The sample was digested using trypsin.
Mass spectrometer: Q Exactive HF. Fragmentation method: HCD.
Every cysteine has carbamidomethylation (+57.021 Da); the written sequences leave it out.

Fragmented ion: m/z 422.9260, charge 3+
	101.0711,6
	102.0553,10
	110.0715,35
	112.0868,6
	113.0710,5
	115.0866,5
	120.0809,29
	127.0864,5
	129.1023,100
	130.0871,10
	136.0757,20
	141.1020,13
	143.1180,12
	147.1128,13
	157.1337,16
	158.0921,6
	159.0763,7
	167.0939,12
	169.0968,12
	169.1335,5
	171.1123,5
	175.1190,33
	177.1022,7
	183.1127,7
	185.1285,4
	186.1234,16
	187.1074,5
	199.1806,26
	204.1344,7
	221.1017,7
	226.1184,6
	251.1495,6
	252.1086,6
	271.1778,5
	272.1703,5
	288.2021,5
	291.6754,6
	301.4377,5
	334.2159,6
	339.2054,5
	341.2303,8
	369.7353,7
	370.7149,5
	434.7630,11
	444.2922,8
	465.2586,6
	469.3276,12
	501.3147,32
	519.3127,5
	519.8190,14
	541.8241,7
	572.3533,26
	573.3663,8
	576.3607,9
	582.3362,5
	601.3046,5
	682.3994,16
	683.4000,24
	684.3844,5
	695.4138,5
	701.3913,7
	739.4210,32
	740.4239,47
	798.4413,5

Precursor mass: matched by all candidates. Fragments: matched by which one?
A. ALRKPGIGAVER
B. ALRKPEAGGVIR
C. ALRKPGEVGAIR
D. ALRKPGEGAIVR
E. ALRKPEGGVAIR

Which one? B, ALRKPEAGGVIR.

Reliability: high
Peak labels:
* 102.0553 = imm(E)
* 112.0868 = imm(R-NH3)
* 157.1337 = a2
* 158.0921 = y1-NH3
* 175.1190 = y1
* 185.1285 = b2
* 271.1778 = y2-NH3
* 288.2021 = y2
* 339.2054 = b6-H2O++
* 341.2303 = b3
* 444.2922 = y4
* 469.3276 = b4
* 501.3147 = y5
* 541.8241 = y10++
* 572.3533 = y6
* 695.4138 = b6
* 701.3913 = y7
* 798.4413 = y8